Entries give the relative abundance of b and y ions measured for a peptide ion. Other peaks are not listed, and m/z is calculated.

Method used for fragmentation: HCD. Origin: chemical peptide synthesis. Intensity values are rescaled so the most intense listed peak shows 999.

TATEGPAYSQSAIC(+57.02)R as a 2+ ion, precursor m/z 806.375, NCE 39
173.092 562 b2
175.119 368 y1
274.140 144 b3
335.150 184 y2
448.234 120 y3
519.271 156 y4
606.303 275 y5
734.361 285 y6
821.393 999 y7
984.457 625 y8
1055.494 239 y9
1152.547 639 y10
1209.568 611 y11
1338.611 192 y12

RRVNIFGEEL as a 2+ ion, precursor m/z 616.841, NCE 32
132.102 232 y1
261.145 99 y2
313.210 63 b2
393.740 260 b6++
422.251 137 b7++
486.772 999 b8++
551.294 903 b9++
594.277 70 y5
843.495 47 b7
972.537 101 b8
1076.573 94 y9

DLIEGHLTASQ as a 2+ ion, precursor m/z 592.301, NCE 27
147.076 999 y1
229.118 835 b2
234.108 772 y2
305.146 129 y3
342.202 213 b3
406.193 45 y4
471.245 51 b4
475.751 22 b9++
478.246 278 y9++
519.267 61 b10++
519.277 61 y5
656.336 44 y6
665.325 122 b6
713.358 286 y7
778.409 187 b7
842.400 644 y8
879.457 301 b8
950.494 379 b9
955.484 502 y9
1037.526 314 b10

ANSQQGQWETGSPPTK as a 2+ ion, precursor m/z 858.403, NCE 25
147.113 32 y1
186.087 73 b2
273.119 52 b3
345.213 76 y3
401.178 126 b4
442.266 999 y4
529.237 164 b5
586.320 126 y6
687.367 172 y7
714.317 89 b7
722.347 125 y13++
765.863 208 y14++
816.410 218 y8
822.884 46 y15++
900.396 49 b8
1002.489 351 y9
1029.438 37 b9
1130.548 111 y10
1187.569 451 y11
1274.540 125 b12
1315.628 283 y12

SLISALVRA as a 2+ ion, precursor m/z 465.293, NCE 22
201.123 613 b2
246.156 45 y2
265.176 2 y5++
308.692 4 y6++
314.207 234 b3
345.224 102 y3
365.235 380 y7++
401.239 69 b4
420.769 71 b8++
421.777 14 y8++
458.309 169 y4
472.277 38 b5
529.346 223 y5
585.361 27 b6
616.378 999 y6
684.429 10 b7
729.462 633 y7
842.546 2 y8

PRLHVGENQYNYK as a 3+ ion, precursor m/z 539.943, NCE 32
147.113 271 y1
252.656 363 b4++
254.161 65 b2
302.190 124 b5++
310.176 152 y2
330.701 144 b6++
367.245 33 b3
395.222 202 b7++
424.219 126 y3
452.243 164 b8++
504.304 999 b4
516.273 358 b9++
557.762 62 y9++
587.282 161 y4
597.804 152 b10++
603.373 98 b5
626.291 30 y10++
654.826 223 b11++
660.394 41 b6
715.341 87 y5
736.357 59 b12++
789.437 56 b7
829.384 111 y6
903.480 41 b8
958.427 40 y7
1015.448 266 y8
1031.538 25 b9
1114.516 24 y9

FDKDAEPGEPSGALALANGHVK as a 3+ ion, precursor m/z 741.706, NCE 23
147.113 146 y1
246.181 111 y2
369.716 60 y7++
383.240 61 y3
461.777 161 y9++
495.214 170 b9++
554.305 207 y5
577.262 104 b5
615.767 91 b12++
617.849 999 y13++
625.342 385 y6
651.286 387 b13++
706.304 884 b6
707.828 400 b14++
738.426 578 y7
743.346 498 b15++
759.407 962 y16++
799.888 270 b16++
803.357 90 b7
809.463 618 y8
823.928 67 y17++
835.407 208 b17++
859.447 71 y18++
916.961 151 y19++
922.547 238 y9
989.421 777 b9
1039.003 108 b21++
1050.605 75 y11
1137.637 86 y12
1234.690 134 y13
1301.564 197 b13

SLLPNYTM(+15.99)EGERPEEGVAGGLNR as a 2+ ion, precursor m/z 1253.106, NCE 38
175.119 677 y1
201.123 829 b2
289.162 77 y2
314.207 70 b3
459.267 118 y4
516.289 219 y5
587.326 288 y6
627.831 347 y12++
720.863 746 y14++
743.416 687 y8
785.384 172 y15++
872.458 333 y9
1065.492 47 b9
1098.554 999 y11
1569.762 61 y15

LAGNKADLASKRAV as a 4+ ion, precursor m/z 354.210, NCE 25
118.086 3 y1
185.128 51 b2
189.123 2 y2
237.163 8 y4++
242.150 2 b3
280.679 72 y5++
287.171 2 y8+++
316.198 88 y6++
335.680 14 b7++
345.224 31 y3
353.549 15 y10+++
356.193 4 b4
357.205 10 b11+++
372.740 238 y7++
391.563 71 y11+++
410.570 377 y12+++
430.253 58 y8++
434.249 999 y13+++
465.772 157 y9++
473.319 57 y4
484.288 3 b5
529.819 112 y10++
535.304 5 b11++
560.352 243 y5
586.841 40 y11++
615.352 66 y12++
631.389 100 y6
670.352 69 b7
744.473 14 y7
859.500 13 y8
930.537 12 y9

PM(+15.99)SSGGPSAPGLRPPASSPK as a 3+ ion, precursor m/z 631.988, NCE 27
147.113 60 y1
244.166 157 y2
245.095 400 b2
332.127 81 b3
419.159 31 b4
553.819 123 y11++
589.338 37 y12++
606.296 39 b13++
681.380 115 y14++
683.372 43 y7
709.891 102 y15++
738.402 298 y16++
781.918 219 y17++
788.324 27 b9
825.434 999 y18++
898.952 101 y19++
1106.632 85 y11